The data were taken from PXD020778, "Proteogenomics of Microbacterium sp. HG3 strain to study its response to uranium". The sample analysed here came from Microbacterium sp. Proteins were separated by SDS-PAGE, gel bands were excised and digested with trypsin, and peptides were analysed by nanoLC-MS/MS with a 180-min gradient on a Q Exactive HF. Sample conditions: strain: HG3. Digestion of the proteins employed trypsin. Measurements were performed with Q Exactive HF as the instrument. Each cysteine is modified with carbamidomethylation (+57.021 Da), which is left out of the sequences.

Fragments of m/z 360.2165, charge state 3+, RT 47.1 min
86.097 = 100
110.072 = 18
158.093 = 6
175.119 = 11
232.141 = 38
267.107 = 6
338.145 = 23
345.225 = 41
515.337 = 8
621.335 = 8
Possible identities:
1) AEHLIGLLGR 0.99
Mods: none
Elemental formula: C48H83N15O13
Error: -1.7 ppm
Explained intensity: 100%
Bond coverage: 6 of 9
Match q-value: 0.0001
Residues whose order the peaks leave open: A1-H3
Fragment assignments:
86.097,imm(L/I)
110.072,imm(H)
158.093,y1-NH3
175.119,y1
232.141,y2
267.107,internal EH
338.145,b3
345.225,y3
515.337,y5
621.335,b6